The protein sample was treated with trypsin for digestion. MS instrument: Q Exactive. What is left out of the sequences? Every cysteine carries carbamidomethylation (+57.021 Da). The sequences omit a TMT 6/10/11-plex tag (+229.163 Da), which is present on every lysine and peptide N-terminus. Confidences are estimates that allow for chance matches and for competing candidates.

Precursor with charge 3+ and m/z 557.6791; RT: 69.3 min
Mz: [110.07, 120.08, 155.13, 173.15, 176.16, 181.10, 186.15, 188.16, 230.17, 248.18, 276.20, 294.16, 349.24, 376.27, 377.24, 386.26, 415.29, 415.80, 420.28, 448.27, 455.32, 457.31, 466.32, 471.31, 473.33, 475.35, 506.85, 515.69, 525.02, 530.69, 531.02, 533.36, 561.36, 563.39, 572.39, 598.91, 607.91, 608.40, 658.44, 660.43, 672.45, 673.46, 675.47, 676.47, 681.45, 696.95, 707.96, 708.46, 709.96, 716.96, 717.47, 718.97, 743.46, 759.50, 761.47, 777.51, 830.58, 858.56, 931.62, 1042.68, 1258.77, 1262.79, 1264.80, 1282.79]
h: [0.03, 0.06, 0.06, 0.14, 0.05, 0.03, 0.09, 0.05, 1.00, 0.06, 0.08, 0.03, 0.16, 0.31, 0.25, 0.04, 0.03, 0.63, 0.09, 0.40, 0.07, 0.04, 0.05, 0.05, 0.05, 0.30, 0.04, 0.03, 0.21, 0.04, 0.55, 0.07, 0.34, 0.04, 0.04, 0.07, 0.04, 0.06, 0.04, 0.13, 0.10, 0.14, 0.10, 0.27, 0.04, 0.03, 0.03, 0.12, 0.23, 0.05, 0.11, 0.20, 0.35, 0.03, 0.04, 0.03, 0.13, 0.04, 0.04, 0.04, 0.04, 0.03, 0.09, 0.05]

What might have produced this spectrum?
FALVT[Phospho]PKK [0.99]

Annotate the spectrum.
120.08 imm F, 230.17 tag ion, 349.24 a1, 376.27 y1, 377.24 b1, 415.80 y3++, 420.28 a2, 448.27 b2, 455.32 int(PK), 457.31 y4-H3PO4++, 506.85 y5-H3PO4++, 525.02 precursor-H3PO4+++, 533.36 a3, 561.36 b3, 563.39 y6-H3PO4++, 598.91 y7-H3PO4++, 660.43 b4, 743.46 b5-H3PO4, 830.58 y3

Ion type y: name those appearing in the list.
y1 and y3.

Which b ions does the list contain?
b1, b2, b3 and b4.